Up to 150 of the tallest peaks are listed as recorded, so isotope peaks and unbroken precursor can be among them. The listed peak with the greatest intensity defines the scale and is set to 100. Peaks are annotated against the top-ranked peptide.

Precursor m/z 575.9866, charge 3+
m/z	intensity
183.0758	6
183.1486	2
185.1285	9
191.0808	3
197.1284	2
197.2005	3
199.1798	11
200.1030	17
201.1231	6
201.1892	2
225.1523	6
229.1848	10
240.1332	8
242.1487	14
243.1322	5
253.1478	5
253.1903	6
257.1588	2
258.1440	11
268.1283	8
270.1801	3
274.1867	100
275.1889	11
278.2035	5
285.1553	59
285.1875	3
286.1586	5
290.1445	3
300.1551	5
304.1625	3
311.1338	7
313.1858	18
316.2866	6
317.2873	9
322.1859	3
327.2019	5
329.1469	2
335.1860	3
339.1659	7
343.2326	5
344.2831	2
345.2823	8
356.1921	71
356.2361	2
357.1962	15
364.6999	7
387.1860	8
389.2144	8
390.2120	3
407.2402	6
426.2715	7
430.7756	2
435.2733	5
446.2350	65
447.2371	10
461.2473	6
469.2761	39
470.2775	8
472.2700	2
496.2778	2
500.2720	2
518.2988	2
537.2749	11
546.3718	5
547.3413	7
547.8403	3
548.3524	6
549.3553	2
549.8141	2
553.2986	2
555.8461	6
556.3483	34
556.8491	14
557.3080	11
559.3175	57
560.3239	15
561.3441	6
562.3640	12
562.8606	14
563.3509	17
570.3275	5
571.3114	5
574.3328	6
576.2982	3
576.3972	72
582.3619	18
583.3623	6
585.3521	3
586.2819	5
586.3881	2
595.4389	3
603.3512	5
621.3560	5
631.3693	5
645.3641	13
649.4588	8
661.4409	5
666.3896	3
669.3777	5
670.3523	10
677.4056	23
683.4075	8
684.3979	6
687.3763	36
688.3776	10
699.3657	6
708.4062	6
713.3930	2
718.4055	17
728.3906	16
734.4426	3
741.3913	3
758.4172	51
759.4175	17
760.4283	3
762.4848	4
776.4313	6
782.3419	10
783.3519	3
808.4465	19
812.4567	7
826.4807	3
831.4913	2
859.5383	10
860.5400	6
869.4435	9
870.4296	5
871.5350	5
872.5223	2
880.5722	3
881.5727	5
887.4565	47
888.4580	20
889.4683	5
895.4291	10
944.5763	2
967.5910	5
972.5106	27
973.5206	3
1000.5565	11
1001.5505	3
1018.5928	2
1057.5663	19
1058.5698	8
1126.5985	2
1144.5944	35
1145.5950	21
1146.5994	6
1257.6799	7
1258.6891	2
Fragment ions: y2 +VR at 274.1867, y3 +D at 389.2144, y4 +G at 446.2350, y5 +L at 559.3175, y6 +Q at 687.3763, y7 +A at 758.4172, y8 +E at 887.4565, y10 +GI at 1057.5663, y11 +S at 1144.5944, y12 +I at 1257.6799, b2 +[Carbamyl]-IQ at 285.1553, b3 +A at 356.1921, b4 +L at 469.2761, b5 +I at 582.3619, y6-NH3 at 670.3523, y6-H2O^2+ at 335.1860, y7-NH3 at 741.3913, y8-H2O at 869.4435, y8-NH3 at 870.4296, y15-H2O^2+ at 776.4313, b2-NH3 at 268.1283, b3-NH3 at 339.1659, b7-H2O at 708.4062, a2 at 257.1588, internal AL at 185.1285, internal QA at 200.1030, internal IS at 201.1231, internal ISG-H2O at 240.1332, internal QL at 242.1487, internal IE at 243.1322, internal ISG at 258.1440, internal GIE at 300.1551, internal EAQ-H2O at 311.1338, internal QAL at 313.1858, internal EAQ at 329.1469, internal SGIE at 387.1860, internal QALI at 426.2715, y2 M+1 at 275.1889, b2 M+1 at 286.1586, b3 M+1 at 357.1962, y4 M+1 at 447.2371, b4 M+1 at 470.2775, y5 M+1 at 560.3239, b5 M+1 at 583.3623, y6 M+1 at 688.3776, y7 M+1 at 759.4175, y8 M+1 at 888.4580, y8 M+2 at 889.4683, y10 M+1 at 1058.5698, y11 M+1 at 1145.5950, y11 M+2 at 1146.5994, y12 M+1 at 1258.6891
Peptide call: [Carbamyl]-IQALISGIEAQLGDVR [secure]
Modifications: carbamylation on the N-terminus
Chemical formula: C74H128N22O25
Precursor error: -2.4 ppm
Bonds covered: 12 of 15
Protein match: Keratin, type I cytoskeletal 19 (KRT19, P08727)
Residues: 338-353
Species: Homo sapiens
Residues the ladder does not order: I1-Q2, G7-I8, V15-R16

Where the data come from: The sample analysed here came from Homo sapiens. Conditions of this sample: strain: BT-474; material: cultured breast cancer cells; extract: full proteome, hydrophilic strong anion exchange fractionation; fraction: 11. The method of fragmentation was HCD.